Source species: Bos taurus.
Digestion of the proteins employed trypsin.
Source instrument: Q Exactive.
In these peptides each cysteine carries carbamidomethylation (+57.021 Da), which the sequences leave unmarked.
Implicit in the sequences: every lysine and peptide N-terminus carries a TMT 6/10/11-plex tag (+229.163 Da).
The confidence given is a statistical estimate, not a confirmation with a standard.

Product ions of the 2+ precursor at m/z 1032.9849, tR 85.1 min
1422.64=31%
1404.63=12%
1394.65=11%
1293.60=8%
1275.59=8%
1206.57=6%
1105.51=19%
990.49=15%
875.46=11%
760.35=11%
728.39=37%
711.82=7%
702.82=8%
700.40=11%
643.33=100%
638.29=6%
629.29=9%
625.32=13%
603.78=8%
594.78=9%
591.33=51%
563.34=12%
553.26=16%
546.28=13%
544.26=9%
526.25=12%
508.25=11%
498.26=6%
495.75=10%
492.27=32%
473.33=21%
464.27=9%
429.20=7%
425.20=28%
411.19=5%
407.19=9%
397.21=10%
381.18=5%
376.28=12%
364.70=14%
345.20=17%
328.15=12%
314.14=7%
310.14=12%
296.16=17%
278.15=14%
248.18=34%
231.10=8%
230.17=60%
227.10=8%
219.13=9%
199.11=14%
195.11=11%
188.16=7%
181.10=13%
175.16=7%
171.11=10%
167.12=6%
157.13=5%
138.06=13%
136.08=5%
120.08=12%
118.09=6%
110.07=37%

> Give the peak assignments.
110.07 imm H | 118.09 y1 | 120.08 imm F | 167.12 int PP-CO | 171.11 int PT-CO | 181.10 int PT-H2O | 195.11 int PP | 199.11 int PT | 219.13 y2 | 227.10 int EP | 230.17 cleaved tag | 231.10 int TE | 278.15 int PPT-H2O | 296.16 int PPT | 310.14 int PTE-H2O | 314.14 int SEP | 328.15 int PTE | 345.20 b1 | 411.19 int SEPP | 425.20 int EPPT | 429.20 int PTET | 464.27 a2 | 492.27 b2 | 526.25 int PPTET | 546.28 y5 | 563.34 a3 | 591.33 b3 | 594.78 b8-H2O++ | 603.78 b8++ | 625.32 y6-H2O | 638.29 b9-H2O++ | 643.33 y6 | 700.40 a4 | 702.82 b10-H2O++ | 711.82 b10++ | 728.39 b4 | 760.35 b11++ | 875.46 b5 | 990.49 b6 | 1105.51 b7 | 1206.57 b8 | 1275.59 b9-H2O | 1293.60 b9 | 1394.65 a10 | 1404.63 b10-H2O | 1422.64 b10

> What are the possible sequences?
DFVHFDDTSEPPTETV (0.99)

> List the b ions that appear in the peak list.
b1, b2, b3, b4, b5, b6, b7, b8, b9, b10 and b11.